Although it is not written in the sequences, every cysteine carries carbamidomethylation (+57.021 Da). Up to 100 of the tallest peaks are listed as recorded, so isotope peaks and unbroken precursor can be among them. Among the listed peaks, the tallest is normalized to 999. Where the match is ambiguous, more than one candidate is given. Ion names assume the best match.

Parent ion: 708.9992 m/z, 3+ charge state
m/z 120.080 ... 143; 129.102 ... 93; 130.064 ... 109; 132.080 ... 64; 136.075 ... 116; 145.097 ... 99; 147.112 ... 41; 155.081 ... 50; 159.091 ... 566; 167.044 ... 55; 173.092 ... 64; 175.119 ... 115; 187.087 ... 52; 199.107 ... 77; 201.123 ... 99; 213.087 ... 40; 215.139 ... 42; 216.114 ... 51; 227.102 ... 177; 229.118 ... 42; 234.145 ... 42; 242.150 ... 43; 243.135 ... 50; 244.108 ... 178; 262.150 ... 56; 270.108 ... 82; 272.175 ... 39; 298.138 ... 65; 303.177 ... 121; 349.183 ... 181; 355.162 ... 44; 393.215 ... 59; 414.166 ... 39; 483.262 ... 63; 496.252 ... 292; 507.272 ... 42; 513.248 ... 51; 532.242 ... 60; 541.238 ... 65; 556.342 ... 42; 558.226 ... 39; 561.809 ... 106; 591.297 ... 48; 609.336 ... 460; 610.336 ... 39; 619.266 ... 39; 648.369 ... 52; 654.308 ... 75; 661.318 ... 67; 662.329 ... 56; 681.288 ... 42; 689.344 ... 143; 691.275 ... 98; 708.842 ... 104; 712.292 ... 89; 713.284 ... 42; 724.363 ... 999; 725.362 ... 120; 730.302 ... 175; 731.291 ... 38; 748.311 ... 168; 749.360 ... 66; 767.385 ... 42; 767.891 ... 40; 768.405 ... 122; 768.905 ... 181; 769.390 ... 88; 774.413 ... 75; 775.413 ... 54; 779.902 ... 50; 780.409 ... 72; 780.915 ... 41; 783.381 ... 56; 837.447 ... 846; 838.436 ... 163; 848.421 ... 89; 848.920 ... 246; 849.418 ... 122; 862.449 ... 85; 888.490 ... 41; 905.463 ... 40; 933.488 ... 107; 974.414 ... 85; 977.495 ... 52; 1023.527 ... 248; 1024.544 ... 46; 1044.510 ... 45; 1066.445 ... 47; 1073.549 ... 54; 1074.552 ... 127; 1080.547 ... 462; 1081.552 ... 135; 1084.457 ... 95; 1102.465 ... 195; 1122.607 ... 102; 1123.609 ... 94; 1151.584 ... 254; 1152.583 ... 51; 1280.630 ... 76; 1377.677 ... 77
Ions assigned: 175.119 -> y1 | 262.150 -> y2 | 349.183 -> y3 | 496.252 -> y4 | 609.336 -> y5 | 724.363 -> y6 | 837.447 -> y7 | 1023.527 -> y8 | 1080.547 -> y9 | 1151.584 -> y10 | 1280.630 -> y11 | 1377.677 -> y12 | 689.344 -> y12^2 | 173.092 -> b2 | 532.242 -> b6 | 619.266 -> b7 | 748.311 -> b8 | 974.414 -> b10 | 1102.465 -> b12 | 155.081 -> b2-18 | 730.302 -> b8-18 | 731.291 -> b8-17 | 1084.457 -> b12-18 | 145.097 -> a2 | 199.107 -> internal-EP-28 | 201.123 -> internal-LD-28 | 216.114 -> internal-GW-28 | 227.102 -> internal-EP | 229.118 -> internal-LD | 244.108 -> internal-GW | 298.138 -> internal-PEA | 355.162 -> internal-PEAG | 541.238 -> internal-PEAGW | 120.080 -> imm(F) | 159.091 -> imm(W) | 610.336 -> y5 isotope | 725.362 -> y6 isotope | 1081.552 -> y9 isotope | 1152.583 -> y10 isotope
Peptide candidates:
  TASQGSSEPEAGWLDLFSSR (0.99)
Calculated mass: 2123.9760 Da
Mass error: -0.1 ppm
Cleavages seen: 15 of 19
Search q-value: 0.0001
Protein match: Major facilitator superfamily (MFS) profile domain-containing protein (KIW84_012097, A0A9D5BGL9)
Residues: 326-345

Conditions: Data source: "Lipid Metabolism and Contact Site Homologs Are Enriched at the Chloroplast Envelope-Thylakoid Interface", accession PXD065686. Sample organism: Lathyrus oleraceus. The sample: material: chloroplast membrane fraction; extract: sucrose gradient membrane fraction, in-gel tryptic digest. Proteolysis: trypsin. Instrument of acquisition: Orbitrap Eclipse.